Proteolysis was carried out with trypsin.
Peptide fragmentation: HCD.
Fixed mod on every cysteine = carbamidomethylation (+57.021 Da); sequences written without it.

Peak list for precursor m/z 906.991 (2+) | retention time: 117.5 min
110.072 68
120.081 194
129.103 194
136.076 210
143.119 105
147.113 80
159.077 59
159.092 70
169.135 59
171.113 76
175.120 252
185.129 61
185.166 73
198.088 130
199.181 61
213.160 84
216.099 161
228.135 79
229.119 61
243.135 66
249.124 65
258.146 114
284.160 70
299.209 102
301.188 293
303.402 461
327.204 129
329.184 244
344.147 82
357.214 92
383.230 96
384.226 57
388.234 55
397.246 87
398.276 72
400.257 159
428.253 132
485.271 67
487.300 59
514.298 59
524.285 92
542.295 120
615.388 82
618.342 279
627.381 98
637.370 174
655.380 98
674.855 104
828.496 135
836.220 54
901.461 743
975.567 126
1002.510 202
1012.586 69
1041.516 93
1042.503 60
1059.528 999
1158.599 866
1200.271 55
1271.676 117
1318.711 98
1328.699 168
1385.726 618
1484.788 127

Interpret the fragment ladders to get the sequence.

The precursor m/z of 906.991 at charge 2+ translates to a neutral mass of 1811.967 Da.

y ions: C-terminus first, starting mass water plus a proton (19.018):
y1 175.120: +156.102 = R
y3 388.234: +213.114 = maybe G + R, or N + V; order not shown
y4 487.300: +99.066 = V
y5 618.342: +131.042 = M
y ion 901.461: +283.119 = maybe P + W; order not shown
y ion 1002.510: +101.049 = T
y ion 1059.528: +57.018 = G
y ion 1158.599: +99.071 = V
y ion 1271.676: +113.077 = L/I
y ion 1328.699: +57.023 = G
y ion 1385.726: +57.027 = G
y ion 1484.788: +99.062 = V
Subtract the last y ion from the whole peptide (MH+): 328.19 = an unassigned stretch

b series, N-terminal end first, starting from the mass of a proton (1.007):
b2 159.077: +158.070 = maybe A + S, or G + T; order not shown
b3 216.099: +57.022 = G
b4 329.184: +113.085 = L/I
b5 428.253: +99.069 = V
b6 485.271: +57.018 = G
b7 542.295: +57.024 = G
b8 655.380: +113.085 = L/I

What the steps support is (158.070 Da)GLVGGLVGT(283.119 Da)MV(213.114 Da)R; they leave the rest open. Mass does not tell L from I, so L stands for either.

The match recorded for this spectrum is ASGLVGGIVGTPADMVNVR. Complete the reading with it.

Gap 158.070 -> AS (158.069)
Gap 283.119 -> PAD (283.117)
Gap 213.114 -> NV (213.111)
The peptide's calculated mass is 1811.956 Da.

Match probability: 99%
Peak annotations:
143.119	int. GL-CO
159.077	b2+
171.113	int. GL
175.120	y1+
185.166	int. LV-CO
198.088	b3-H2O+
213.160	int. LV
216.099	b3+
228.135	int. GGI
258.146	int. SGL
301.188	a4+
327.204	int. GLVG
329.184	b4+
357.214	int. SGLV
388.234	y3+
400.257	a5+
428.253	b5+
485.271	b6+
487.300	y4+
514.298	a7+
524.285	b7-H2O+
542.295	b7+
618.342	y5+
627.381	a8+
637.370	b8-H2O+
655.380	b8+
901.461	y8+
1002.510	y9+
1041.516	y10-H2O+
1042.503	y10-NH3+
1059.528	y10+
1158.599	y11+
1271.676	y12+
1328.699	y13+
1385.726	y14+
1484.788	y15+